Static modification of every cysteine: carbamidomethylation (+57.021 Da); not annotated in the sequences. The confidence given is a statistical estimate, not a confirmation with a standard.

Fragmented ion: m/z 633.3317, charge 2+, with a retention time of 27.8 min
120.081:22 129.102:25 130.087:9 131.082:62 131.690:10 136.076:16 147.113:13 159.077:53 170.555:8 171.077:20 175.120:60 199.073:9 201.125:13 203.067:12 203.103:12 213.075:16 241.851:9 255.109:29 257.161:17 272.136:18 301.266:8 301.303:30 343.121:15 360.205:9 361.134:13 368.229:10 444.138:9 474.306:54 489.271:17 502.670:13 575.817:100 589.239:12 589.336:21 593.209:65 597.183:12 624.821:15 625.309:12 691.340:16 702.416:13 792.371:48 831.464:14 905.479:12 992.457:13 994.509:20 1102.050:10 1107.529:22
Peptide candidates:
#1 DRYEIN[Deamidated]SLVR: 0.99
Calculated mass: 1264.6412 Da
Mass error: +6.1 ppm
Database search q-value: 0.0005
Protein: Aggrecan core protein (ACAN, P16112)
Taxon: Homo sapiens
Neutral mass: 1264.649 Da
Annotated peaks: imm Y at 136.076 | y1 at 175.120 | b2-NH3 at 255.109 | y2-NH3 at 257.161 | b2 at 272.136 | y4 at 474.306 | y9(2+) at 575.817 | y5 at 589.336 | p-NH3(2+) at 624.821 | y6 at 702.416 | y7 at 831.464 | b8 at 992.457 | y8 at 994.509

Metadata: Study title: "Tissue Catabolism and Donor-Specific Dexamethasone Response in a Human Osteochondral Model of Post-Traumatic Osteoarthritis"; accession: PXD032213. Biological source: Homo sapiens. Sample details: material: explant culture medium; clinical group: normal (Collins grade 0-1); treatment: no treatment; time: pooled medium days 3-21; medium: low-glucose phenol red-free DMEM. The digestion used trypsin. The fragmentation method was HCD, and the measurements were made on Q Exactive HF-X.